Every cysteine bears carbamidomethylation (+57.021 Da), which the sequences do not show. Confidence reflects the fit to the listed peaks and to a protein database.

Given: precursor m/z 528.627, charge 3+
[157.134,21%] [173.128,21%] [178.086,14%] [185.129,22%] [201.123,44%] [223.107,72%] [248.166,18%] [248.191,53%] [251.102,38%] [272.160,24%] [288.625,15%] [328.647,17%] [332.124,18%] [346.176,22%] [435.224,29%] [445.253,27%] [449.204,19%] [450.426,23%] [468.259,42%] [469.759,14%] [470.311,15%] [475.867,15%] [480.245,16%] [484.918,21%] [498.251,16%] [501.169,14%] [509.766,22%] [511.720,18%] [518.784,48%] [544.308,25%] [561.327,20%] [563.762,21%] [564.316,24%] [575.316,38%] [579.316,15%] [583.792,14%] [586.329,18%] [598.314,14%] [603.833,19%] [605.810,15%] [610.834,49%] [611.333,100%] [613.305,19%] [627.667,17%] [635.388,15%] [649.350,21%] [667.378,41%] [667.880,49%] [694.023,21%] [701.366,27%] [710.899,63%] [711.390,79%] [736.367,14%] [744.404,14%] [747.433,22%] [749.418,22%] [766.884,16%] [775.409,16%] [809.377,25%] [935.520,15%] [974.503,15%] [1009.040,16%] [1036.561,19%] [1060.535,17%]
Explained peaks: 248.19: y(2) +PK(+4.03) | 635.39: y(5) +HHI | 935.52: y(8) +WGG | 468.26: y(8) 2+ | 1036.56: y(9) +T | 518.78: y(9) 2+ | 575.32: y(10) 2+ +I | 610.83: y(11) 2+ +A | 667.38: y(12) 2+ +I | 710.90: y(13) 2+ +S | 251.10: b(2) +YS | 435.22: b(4) +IA | 649.35: b(6) +IT | 346.18: b(3)-H2O | 223.11: a(2) | 272.16: int. SIA | 667.88: y(12) 2+ M+1
Interpretation: YSIAITWGGHHIPK(+4.03)
Assignment confidence: secure
Mods: a SILAC label on K14
Elemental formula: C75H106[2H]4N20O18
Matched intensity: 38%
Cleavages seen: 8 of 13
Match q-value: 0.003
Protein match: Filamin-B (FLNB, O75369)
Position in protein: 523-536
Species: Homo sapiens
Precursor neutral mass: 1582.859 Da
Order taken from the database: W7-G9, H10-I12, P13-K14

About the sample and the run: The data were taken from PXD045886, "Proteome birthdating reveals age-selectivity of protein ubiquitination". The sample under study is from Homo sapiens. The sample: treatment: vehicle (DMSO). The proteins underwent trypsin digestion. The fragmentation method was HCD, and the measurements were made on Orbitrap Fusion Lumos.